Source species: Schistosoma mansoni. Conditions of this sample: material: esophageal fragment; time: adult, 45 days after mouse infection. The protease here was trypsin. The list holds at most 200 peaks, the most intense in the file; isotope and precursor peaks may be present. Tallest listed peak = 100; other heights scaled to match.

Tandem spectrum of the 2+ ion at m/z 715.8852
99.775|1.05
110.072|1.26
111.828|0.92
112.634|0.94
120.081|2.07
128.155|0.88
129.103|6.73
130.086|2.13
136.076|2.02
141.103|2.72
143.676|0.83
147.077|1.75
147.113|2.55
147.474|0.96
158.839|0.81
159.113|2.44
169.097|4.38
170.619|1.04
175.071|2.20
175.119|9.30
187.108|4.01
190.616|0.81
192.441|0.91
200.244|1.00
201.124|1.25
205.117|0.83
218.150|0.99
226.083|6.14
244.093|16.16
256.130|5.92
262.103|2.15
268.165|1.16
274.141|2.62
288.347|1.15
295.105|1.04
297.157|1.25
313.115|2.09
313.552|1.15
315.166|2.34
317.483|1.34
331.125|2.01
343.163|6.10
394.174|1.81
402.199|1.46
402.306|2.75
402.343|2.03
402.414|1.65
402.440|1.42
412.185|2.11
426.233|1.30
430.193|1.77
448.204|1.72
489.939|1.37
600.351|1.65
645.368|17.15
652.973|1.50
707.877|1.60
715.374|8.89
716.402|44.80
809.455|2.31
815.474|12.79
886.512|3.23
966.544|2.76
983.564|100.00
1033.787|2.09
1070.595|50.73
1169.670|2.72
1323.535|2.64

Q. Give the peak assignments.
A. 141.10 -> internal PA-CO, 147.08 -> a2, 159.11 -> internal SV-CO, 169.10 -> internal PA, 175.07 -> b2, 175.12 -> y1, 187.11 -> internal SV, 244.09 -> b3-H2O, 256.13 -> internal SPA, 262.10 -> b3, 268.17 -> internal PAV, 274.14 -> internal SSV, 343.16 -> b4-H2O, 430.19 -> b5-H2O, 448.20 -> b5, 645.37 -> y6, 815.47 -> y8, 886.51 -> y9, 966.54 -> y10-NH3, 983.56 -> y10, 1070.60 -> y11, 1169.67 -> y12

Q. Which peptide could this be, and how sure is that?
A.
1. SSSVSPAVAGGIKDR: high

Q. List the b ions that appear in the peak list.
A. b2, b3 and b5.

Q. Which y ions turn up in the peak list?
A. y1, y6, y8, y9, y10, y11 and y12.